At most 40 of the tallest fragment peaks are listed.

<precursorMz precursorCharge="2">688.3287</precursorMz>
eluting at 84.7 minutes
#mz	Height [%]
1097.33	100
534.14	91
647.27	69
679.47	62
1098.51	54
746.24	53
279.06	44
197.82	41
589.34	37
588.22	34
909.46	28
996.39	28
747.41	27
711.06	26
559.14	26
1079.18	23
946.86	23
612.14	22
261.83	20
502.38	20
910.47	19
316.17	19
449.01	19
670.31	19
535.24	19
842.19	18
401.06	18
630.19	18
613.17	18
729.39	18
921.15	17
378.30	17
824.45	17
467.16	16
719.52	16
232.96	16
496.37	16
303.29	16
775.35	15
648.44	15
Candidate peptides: {"MM(ox)TSYVIGQAMK": 0.60, "M(ox)MTSYVIGQAMK": 0.35}
Localization is not certain.
Species: Escherichia coli
Matched peaks (top candidate): 534.14: y5, 647.27: y6, 746.24: y7, 909.46: y8, 996.39: y9, 1097.33: y10, 279.06: b2, 467.16: b4, 630.19: b5, 842.19: b7, 449.01: b4-H2O, 612.14: b5-H2O, 711.06: b6-H2O, 729.39: b6 or y7-NH3, 679.47: prec-H2O++, 535.24: y5 isotope, 648.44: y6 isotope, 747.41: y7 isotope, 910.47: y8 isotope, 1098.51: y10 isotope

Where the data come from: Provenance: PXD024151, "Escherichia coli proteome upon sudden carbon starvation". Organism of origin: Escherichia coli. Conditions of this sample: material: cells. Proteins were digested with trypsin. Instrument = LTQ Orbitrap Elite; fragmentation = CID. Expect fragment mass errors of up to 0.5 m/z.